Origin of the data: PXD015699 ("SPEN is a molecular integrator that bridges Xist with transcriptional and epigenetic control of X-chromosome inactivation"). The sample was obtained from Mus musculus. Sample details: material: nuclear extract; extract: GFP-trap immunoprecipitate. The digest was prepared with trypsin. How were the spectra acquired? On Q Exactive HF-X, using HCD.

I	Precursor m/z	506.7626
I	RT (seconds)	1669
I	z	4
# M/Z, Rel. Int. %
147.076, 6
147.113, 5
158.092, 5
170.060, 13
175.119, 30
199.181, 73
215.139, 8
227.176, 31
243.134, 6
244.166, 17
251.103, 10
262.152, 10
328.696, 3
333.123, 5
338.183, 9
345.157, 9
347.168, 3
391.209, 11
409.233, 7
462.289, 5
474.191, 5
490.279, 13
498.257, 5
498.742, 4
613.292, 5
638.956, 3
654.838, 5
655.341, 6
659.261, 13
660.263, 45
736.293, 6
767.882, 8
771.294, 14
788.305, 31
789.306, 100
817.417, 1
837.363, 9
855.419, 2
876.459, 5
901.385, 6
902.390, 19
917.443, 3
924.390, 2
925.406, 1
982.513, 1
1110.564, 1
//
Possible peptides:
  RSFVPEEEKHEERVPR	0.90
Chemical formula: C87H138N28O28
Share of listed intensity explained: 14%
Bond coverage: 5 of 15
Protein: PHD finger protein 14 (Phf14, Q9D4H9)
Protein positions: 827-842
Species: Mus musculus
Peak labels:
y1-NH3: 158.092
y1: 175.119
y5++: 328.696
b3: 391.209
b4: 490.279
y10++: 654.838
y10++ isotope: 655.341
y12++: 767.882
y13++: 817.417